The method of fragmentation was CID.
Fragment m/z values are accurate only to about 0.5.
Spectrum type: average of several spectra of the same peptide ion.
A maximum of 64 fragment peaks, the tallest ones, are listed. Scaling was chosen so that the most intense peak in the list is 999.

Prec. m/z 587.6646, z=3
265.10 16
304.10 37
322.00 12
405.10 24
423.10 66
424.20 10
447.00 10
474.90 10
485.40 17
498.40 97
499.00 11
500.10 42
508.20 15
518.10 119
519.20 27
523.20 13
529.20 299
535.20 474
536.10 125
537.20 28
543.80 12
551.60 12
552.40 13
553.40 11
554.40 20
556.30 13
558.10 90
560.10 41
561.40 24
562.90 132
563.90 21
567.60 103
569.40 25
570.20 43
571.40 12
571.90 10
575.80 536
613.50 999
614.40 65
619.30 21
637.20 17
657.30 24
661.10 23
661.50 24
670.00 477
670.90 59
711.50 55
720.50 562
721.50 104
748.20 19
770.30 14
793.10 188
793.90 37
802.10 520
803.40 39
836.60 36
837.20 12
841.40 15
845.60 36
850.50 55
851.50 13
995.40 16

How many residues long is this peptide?
It has 16 residues.

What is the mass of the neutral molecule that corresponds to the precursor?
Evaluating 3 × (m/z − 1.00728) gives 1759.972 Da.

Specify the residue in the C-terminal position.
Lysine (K)

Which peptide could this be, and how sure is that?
{"ASYTLTEPQLTAPLKK": "99%"}

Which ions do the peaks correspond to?
613.50 is y11++; 720.50 is y13++; 802.10 is y14++; 670.00 is y12++; 535.20 is y14+++; 529.20 is y14-H2O+++; 793.10 is y14-H2O++; 562.90 is y10++; 518.10 is b5-H2O; 498.40 is y9++; 558.10 is y15-H2O+++; 423.10 is b4; 711.50 is y13-H2O++; 304.10 is b3-H2O; 836.60 is y15-H2O++; 519.20 is b5-H2O isotope; 405.10 is b4-H2O; 657.30 is y6; 619.30 is b6-H2O; 424.20 is b4 isotope

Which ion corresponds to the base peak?
The m/z 613.50 peak is y11++, meaning the last 11 residues (TEPQLTAPLKK), charge 2+.

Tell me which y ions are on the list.
y6, y9, y10, y11, y12, y13 and y14.

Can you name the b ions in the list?
b4.